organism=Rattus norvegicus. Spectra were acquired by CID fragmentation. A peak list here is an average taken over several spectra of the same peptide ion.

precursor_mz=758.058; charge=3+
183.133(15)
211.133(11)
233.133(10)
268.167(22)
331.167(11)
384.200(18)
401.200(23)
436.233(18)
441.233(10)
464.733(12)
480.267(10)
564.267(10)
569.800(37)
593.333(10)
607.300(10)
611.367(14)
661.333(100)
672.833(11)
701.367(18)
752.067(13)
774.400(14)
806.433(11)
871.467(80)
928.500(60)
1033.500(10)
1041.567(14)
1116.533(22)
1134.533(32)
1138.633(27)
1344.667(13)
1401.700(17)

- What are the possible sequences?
  LGAGAAGLYDSGTPLGPLPYPER, 0.99

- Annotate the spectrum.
  401.200 y3
564.267 y4
661.333 y5
331.167 y5 2+
871.467 y7
436.233 y7 2+
928.500 y8
464.733 y8 2+
1041.567 y9
1138.633 y10
569.800 y10 2+
441.233 b6
611.367 b8
774.400 b9
1033.500 b12
1134.533 b13
1344.667 b15
1401.700 b16
384.200 y3-NH3
480.267 b7-H2O
593.333 b8-H2O
1116.533 b13-H2O
752.067 parent-H2O 3+
268.167 int. PLG